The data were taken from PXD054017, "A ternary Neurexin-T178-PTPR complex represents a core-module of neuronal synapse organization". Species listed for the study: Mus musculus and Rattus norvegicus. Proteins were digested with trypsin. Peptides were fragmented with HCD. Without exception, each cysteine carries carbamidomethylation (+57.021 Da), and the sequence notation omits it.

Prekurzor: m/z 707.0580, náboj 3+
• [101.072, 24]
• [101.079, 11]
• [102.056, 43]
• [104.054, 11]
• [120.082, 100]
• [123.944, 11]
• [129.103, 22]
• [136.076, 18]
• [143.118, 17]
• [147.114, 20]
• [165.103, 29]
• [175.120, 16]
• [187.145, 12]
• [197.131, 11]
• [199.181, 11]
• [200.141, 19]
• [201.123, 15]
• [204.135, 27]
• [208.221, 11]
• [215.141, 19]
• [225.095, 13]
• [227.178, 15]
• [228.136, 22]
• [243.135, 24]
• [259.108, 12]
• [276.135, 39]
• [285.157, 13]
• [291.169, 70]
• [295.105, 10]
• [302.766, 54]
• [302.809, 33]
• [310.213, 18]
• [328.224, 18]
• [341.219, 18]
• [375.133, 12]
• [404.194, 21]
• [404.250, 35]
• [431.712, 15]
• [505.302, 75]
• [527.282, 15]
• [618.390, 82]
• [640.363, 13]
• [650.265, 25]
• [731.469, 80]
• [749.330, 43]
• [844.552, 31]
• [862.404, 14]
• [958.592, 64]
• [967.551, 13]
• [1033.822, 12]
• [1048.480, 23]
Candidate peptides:
- FQQMDVLEGLNLLITISGK, 0.99
PTMs: none
Chemical formula: C95H159N23O29S
Error: +6.0 ppm
Share of listed intensity explained: 79%
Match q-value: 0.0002
Neutral mass: 2118.152 Da
Order not shown by the fragments: F1-Q2, M4-D5, E8-G9
Fragment ions:
• [101.072, 24] "imm(Q)"
• [101.079, 11] "?"
• [102.056, 43] "imm(E)"
• [104.054, 11] "imm(M)"
• [120.082, 100] "imm(F)"
• [123.944, 11] "?"
• [129.103, 22] "y1-H2O"
• [136.076, 18] "?"
• [143.118, 17] "?"
• [147.114, 20] "y1"
• [165.103, 29] "?"
• [175.120, 16] "?"
• [187.145, 12] "internal-IT-CO"
• [197.131, 11] "internal-IT-H2O"
• [199.181, 11] "internal-LL-CO"
• [200.141, 19] "internal-LN-CO"
• [201.123, 15] "internal-IS"
• [204.135, 27] "y2"
• [208.221, 11] "?"
• [215.141, 19] "internal-IT"
• [225.095, 13] "?"
• [227.178, 15] "internal-LL"
• [228.136, 22] "internal-LN"
• [243.135, 24] "internal-LE"
• [259.108, 12] "b2-NH3"
• [276.135, 39] "b2"
• [285.157, 13] "internal-GLN"
• [291.169, 70] "y3"
• [295.105, 10] "?"
• [302.766, 54] "?"
• [302.809, 33] "?"
• [310.213, 18] "internal-LIT-H2O"
• [328.224, 18] "internal-LIT"
• [341.219, 18] "internal-LNL"
• [375.133, 12] "internal-QMD"
• [404.194, 21] "b3"
• [404.250, 35] "y4"
• [431.712, 15] "?"
• [505.302, 75] "y5"
• [527.282, 15] "?"
• [618.390, 82] "y6"
• [640.363, 13] "?"
• [650.265, 25] "b5"
• [731.469, 80] "y7"
• [749.330, 43] "b6"
• [844.552, 31] "y8"
• [862.404, 14] "b7"
• [958.592, 64] "y9"
• [967.551, 13] "?"
• [1033.822, 12] "?"
• [1048.480, 23] "b9"